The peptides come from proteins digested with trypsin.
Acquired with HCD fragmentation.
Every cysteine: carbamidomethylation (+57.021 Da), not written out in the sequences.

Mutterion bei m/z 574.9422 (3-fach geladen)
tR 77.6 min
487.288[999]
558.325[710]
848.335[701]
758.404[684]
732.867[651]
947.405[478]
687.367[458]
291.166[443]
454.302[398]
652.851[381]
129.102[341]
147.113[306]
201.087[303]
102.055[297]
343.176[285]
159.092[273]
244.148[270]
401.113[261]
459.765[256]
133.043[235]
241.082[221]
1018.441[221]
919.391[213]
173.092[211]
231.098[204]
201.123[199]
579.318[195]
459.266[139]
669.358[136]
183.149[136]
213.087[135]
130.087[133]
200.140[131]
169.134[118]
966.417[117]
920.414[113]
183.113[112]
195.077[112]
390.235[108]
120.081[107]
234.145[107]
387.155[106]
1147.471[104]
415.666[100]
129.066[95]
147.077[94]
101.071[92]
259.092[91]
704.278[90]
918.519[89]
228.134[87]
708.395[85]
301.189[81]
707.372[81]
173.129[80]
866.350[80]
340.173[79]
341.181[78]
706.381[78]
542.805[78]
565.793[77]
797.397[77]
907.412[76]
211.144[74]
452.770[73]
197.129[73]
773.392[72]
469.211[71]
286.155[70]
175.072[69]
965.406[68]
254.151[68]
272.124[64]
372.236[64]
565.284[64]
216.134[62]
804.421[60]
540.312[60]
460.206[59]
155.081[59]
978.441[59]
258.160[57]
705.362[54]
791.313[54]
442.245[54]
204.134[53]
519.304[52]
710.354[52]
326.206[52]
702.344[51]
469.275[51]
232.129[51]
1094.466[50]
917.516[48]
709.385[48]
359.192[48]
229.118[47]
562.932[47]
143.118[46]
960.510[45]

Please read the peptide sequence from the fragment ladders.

The precursor has m/z 574.9422 and charge 3+, which gives a neutral mass of 1721.805 Da.

y series read C-terminus first; origin at water plus a proton (19.018):
y1 147.113: +128.095 = K
y2 234.145: +87.032 = S
y3 291.166: +57.021 = G
y4 390.235: +99.069 = V
y5 487.288: +97.053 = P
y6 558.325: +71.037 = A
y7 687.367: +129.042 = E
y8 758.404: +71.037 = A
What is left from the last y ion to MH+: 964.41 = a gap, not read here

b ladder, starting at 1.007 for a proton, read from the N-terminus:
b2 259.092: +258.085 = a gap consistent with E + E
b? 866.350: +607.258 = a gap, not read here
b? 965.406: +99.056 = V

Sequence with mass gaps: (258.085 Da)(607.258 Da)VAEAPVGSK.

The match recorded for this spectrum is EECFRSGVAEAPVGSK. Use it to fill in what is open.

258.085 = EE (calculated 258.085)
607.258 = C[Carbamidomethyl]FRSG (calculated 607.254)
Total: 1721.804 Da calculated, 1721.805 Da from the precursor.

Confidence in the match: very high, 99%
Marked peaks: a1 at 102.06; immonium F at 120.08; y1-H2O at 129.10; y1-NH3 at 130.09; immonium C(cam) at 133.04; y1 at 147.11; internal-PV-CO at 169.13; internal-AE-CO at 173.09; internal-PV at 197.13; internal-AE at 201.09; y2-H2O at 216.13; internal-GVA at 228.13; a2 at 231.10; y2 at 234.15; b2-H2O at 241.08; y5^2 at 244.15; internal-PVG at 254.15; b2 at 259.09; internal-AEA at 272.12; y3 at 291.17; internal-PVGS at 341.18; y4 at 390.24; b3-H2O at 401.11; y5-H2O at 469.28; y5 at 487.29; y6-H2O at 540.31; y6 at 558.33; y12^2 at 579.32; y13^2 at 652.85; y7-H2O at 669.36; y7 at 687.37; b5-H2O at 704.28; y14^2 at 732.87; y8 at 758.40; b6-H2O at 791.31; b7-H2O at 848.34; b7 at 866.35; b8-H2O at 947.41; b8 at 965.41; b9-H2O at 1018.44